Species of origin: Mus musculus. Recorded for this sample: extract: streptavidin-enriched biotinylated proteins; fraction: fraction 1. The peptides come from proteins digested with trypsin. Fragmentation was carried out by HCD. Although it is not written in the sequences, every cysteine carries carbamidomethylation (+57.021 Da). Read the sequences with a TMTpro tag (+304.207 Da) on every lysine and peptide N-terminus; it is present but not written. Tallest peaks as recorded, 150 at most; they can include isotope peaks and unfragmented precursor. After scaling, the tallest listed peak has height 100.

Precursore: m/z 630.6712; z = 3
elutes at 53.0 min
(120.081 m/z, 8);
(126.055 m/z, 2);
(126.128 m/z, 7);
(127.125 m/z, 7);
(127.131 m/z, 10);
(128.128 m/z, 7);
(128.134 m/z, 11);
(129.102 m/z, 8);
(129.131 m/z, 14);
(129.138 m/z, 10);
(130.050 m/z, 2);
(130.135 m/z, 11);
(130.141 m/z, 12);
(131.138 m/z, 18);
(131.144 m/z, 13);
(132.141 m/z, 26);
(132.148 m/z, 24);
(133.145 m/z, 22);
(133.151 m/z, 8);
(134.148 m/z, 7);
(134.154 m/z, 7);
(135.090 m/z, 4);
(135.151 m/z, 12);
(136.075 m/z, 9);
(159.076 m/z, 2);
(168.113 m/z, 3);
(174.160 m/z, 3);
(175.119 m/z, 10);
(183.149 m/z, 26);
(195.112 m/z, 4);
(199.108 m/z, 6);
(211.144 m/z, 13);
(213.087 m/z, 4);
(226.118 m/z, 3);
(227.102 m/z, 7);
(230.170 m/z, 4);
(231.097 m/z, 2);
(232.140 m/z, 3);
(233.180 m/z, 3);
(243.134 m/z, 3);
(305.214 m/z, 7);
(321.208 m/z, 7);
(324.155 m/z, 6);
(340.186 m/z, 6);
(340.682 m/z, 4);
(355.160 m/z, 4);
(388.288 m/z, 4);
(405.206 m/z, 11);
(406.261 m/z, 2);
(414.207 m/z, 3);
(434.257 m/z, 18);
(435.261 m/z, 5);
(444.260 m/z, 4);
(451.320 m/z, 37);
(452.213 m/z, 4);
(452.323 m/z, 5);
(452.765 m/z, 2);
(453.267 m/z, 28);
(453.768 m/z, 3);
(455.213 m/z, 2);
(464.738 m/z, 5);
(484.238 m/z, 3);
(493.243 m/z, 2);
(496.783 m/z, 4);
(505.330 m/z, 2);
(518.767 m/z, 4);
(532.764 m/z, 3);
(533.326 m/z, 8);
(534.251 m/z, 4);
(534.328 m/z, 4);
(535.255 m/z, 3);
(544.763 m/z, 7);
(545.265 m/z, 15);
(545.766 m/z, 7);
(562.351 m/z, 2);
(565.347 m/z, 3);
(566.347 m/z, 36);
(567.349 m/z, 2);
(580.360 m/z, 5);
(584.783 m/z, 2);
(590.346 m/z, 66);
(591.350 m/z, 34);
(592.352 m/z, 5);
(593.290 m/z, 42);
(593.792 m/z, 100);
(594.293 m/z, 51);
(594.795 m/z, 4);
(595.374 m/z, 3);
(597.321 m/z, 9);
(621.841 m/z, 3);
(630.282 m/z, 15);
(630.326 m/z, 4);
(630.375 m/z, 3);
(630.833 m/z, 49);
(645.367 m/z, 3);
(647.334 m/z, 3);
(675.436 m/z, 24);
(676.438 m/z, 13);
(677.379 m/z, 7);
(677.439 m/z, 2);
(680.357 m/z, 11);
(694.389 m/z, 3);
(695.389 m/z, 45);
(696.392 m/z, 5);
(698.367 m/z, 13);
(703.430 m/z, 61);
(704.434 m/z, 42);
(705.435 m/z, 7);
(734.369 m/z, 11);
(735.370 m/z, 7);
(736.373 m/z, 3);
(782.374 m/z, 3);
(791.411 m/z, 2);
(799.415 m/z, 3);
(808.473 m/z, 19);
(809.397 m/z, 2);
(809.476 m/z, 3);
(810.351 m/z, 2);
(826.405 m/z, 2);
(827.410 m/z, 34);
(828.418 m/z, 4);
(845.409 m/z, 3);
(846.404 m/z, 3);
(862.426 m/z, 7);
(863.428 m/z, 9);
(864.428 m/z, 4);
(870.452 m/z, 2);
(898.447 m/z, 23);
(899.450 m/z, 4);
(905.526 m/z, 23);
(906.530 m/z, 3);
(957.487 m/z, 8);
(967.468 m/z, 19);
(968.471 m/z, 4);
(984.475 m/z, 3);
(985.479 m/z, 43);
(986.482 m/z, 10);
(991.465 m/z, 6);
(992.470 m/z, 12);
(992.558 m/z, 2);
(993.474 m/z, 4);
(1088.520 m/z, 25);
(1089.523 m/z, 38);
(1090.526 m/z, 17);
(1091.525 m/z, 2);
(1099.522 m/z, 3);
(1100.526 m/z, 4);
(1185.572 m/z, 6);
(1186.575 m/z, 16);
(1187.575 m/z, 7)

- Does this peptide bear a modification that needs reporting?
  No, nothing to report.

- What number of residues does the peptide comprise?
  A total of 11 residues.

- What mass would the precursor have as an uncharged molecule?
  Neutral mass = 3 × (m/z − 1.00728) = 1888.992 Da.

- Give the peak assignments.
  451.320: y1 +K | 566.347: y2 +D | 695.389: y3 +E | 808.473: y4 +L | 905.526: y5 +P | 453.267: y5++ | 992.558: y6 +S | 496.783: y6++ | 434.257: b1 +E | 597.321: b2 +Y | 698.367: b3 +T | 827.410: b4 +E | 898.447: b5 +A | 985.479: b6 +S | 677.379: y3-H2O | 444.260: y5-H2O++ | 680.357: b3-H2O | 809.397: b4-H2O | 967.468: b6-H2O | 406.261: a1 | 799.415: a4 | 870.452: a5 | 957.487: a6 | 340.186: int PLE | 455.213: int PLED | 136.075: Y immonium | 305.214: intact tag | 126.128: reporter | 127.125: reporter | 127.131: reporter | 128.128: reporter | 128.134: reporter | 129.131: reporter | 129.138: reporter | 130.135: reporter | 130.141: reporter | 131.138: reporter | 131.144: reporter | 132.141: reporter | 132.148: reporter | 133.145: reporter | 133.151: reporter | 134.148: reporter | 134.154: reporter | 135.151: reporter | 435.261: b1 isotope | 452.323: y1 isotope | 453.768: y5++ isotope | 567.349: y2 isotope | 696.392: y3 isotope | 809.476: y4 isotope | 828.418: b4 isotope | 899.450: b5 isotope | 906.530: y5 isotope | 968.471: b6-H2O isotope | 986.482: b6 isotope

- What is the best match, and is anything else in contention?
  #1 EYTEASPLEDK - 0.99